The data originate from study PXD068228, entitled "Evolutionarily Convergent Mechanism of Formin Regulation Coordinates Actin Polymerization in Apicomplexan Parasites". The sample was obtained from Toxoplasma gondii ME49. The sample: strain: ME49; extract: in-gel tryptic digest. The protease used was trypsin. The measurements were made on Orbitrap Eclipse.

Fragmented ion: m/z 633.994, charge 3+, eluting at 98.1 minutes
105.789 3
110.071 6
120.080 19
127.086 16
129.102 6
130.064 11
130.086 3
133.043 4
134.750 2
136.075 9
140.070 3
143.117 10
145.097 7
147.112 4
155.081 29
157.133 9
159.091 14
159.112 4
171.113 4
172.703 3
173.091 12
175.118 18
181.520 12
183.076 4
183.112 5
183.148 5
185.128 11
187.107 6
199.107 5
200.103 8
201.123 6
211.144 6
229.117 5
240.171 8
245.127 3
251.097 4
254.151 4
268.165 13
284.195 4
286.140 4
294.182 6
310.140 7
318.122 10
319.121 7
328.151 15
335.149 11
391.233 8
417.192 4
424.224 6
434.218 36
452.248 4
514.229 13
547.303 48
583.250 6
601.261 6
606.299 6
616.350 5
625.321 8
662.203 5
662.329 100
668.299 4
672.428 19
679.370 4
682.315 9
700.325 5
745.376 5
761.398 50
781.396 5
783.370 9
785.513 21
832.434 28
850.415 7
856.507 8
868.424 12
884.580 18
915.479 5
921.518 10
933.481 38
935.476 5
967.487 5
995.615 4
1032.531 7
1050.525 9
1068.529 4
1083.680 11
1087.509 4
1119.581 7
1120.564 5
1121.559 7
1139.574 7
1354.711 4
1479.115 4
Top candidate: GPIPTEWSVTAVDLVC(+57.02)R (confidence 99%)
Elemental formula: C84H134N22O26S
Intensity explained: 65%
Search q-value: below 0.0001
Source protein: Cysteine repeat modular protein B (TGRH88_015880, A0A7J6KC99)
Location: 2917-2933
Neutral mass: 1898.960 Da
Residues whose order the peaks leave open: G1-P2, P4-W7
Fragment assignments: 662.329 [y5] | 761.398 [y6] | 547.303 [y4] | 933.481 [y8] | 434.218 [y3] | 155.081 [b2] | 832.434 [y7] | 175.118 [y1] | 127.086 [a2] | 328.151 [internal PTE] | 159.091 [immonium W] | 514.229 [internal PTEW] | 268.165 [b3] | 173.091 [internal TA] | 868.424 [b8] | 335.149 [y2] | 143.117 [internal AV-CO] | 318.122 [y2-NH3] | 1050.525 [b10-H2O] | 240.171 [a3] | 145.097 [internal TA-CO] | 1119.581 [y10] | 1139.574 [b11] | 310.140 [internal PTE-H2O] | 1121.559 [b11-H2O] | 850.415 [b8-H2O] | 601.261 [internal PTEWS] | 187.107 [internal SV] | 211.144 [internal PI] | 201.123 [internal VT] | 967.487 [b9] | 700.325 [internal PTEWSV] | 199.107 [internal PT] | 183.148 [internal PI-CO] | 183.112 [internal VT-H2O] | 781.396 [b7] | 229.117 [internal DL] | 915.479 [y8-H2O] | 1068.529 [b10] | 417.192 [y3-NH3] | 171.113 [internal AV] | 159.112 [internal SV-CO] | 286.140 [internal AVD] | 133.043 [immonium C(cam)]